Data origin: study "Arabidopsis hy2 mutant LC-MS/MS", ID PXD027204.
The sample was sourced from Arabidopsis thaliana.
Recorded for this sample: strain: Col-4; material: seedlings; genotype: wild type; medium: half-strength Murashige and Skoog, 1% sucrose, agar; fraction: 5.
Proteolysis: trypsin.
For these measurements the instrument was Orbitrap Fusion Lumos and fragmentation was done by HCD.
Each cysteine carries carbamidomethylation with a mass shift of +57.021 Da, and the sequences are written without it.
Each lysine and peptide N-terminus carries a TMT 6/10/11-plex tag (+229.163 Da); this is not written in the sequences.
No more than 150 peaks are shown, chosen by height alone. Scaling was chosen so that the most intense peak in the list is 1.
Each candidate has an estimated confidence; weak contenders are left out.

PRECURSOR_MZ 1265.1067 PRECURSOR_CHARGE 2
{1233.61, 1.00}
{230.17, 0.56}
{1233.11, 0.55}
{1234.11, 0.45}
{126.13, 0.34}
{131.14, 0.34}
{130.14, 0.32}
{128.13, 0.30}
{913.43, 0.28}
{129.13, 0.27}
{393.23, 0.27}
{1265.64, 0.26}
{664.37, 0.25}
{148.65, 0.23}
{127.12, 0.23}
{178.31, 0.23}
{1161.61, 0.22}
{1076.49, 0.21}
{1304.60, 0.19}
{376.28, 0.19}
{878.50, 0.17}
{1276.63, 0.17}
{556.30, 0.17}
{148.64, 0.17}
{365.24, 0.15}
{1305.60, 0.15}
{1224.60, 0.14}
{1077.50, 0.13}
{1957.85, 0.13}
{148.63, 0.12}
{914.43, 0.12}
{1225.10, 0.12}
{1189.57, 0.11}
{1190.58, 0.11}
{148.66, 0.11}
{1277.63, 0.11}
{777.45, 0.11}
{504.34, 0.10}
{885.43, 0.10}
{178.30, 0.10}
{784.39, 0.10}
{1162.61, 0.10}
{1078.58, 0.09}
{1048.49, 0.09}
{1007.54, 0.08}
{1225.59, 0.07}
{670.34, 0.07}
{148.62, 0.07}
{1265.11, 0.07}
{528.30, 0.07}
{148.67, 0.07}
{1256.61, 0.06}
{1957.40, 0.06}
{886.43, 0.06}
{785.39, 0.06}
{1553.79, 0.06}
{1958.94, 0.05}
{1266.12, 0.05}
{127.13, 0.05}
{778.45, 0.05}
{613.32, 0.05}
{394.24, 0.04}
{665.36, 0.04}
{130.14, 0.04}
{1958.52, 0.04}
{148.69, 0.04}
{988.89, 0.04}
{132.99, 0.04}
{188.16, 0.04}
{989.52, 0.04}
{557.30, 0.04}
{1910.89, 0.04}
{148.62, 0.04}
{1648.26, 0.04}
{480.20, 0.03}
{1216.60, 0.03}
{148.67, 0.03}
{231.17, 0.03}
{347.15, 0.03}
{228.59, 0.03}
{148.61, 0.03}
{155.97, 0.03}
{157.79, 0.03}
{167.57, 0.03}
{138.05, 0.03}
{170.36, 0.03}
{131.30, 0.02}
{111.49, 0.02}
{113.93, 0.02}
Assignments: [(376.28, "y1 +K"), (504.34, "y2 +Q"), (664.37, "y3 +C"), (777.45, "y4 +L"), (878.50, "y5 +T"), (1007.54, "y6 +E"), (1078.58, "y7 +A"), (393.23, "b1 +Y"), (556.30, "b2 +Y"), (613.32, "b3 +G"), (670.34, "b4 +G"), (784.39, "b5 +N"), (913.43, "b6 +E"), (1076.49, "b7 +Y"), (1189.57, "b8 +I"), (1304.60, "b9 +D"), (1161.61, "y8-CH4SO"), (365.24, "a1"), (528.30, "a2"), (885.43, "a6"), (1048.49, "a7"), (1233.11, "p-CH4SO++"), (1256.61, "p-NH3++"), (1265.11, "p++"), (230.17, "whole tag"), (126.13, "reporter ion"), (127.12, "reporter ion"), (127.13, "reporter ion"), (128.13, "reporter ion"), (129.13, "reporter ion"), (130.14, "reporter ion"), (130.14, "reporter ion"), (131.14, "reporter ion"), (231.17, "whole tag 13C"), (394.24, "b1 13C"), (557.30, "b2 13C"), (665.36, "y3 13C"), (778.45, "y4 13C"), (785.39, "b5 13C"), (886.43, "a6 13C"), (914.43, "b6 13C"), (1077.50, "b7 13C"), (1162.61, "y8-CH4SO 13C"), (1190.58, "b8 13C"), (1233.61, "p-CH4SO++ 13C"), (1234.11, "p-CH4SO++ 13C2"), (1305.60, "b9 13C")]
Sequences that fit:
1. YYGGNEYIDM[Oxidation]AETLCQK - high
Modifications: oxidation on M10 | Chemical formula: C105[13C]8H171N23[15N]2O36S2 | Calculated monoisotopic mass: 2528.1969 Da | Cleavages seen: 16 of 16 | Observed mass: 2528.199 Da | Stretches of unproven order: none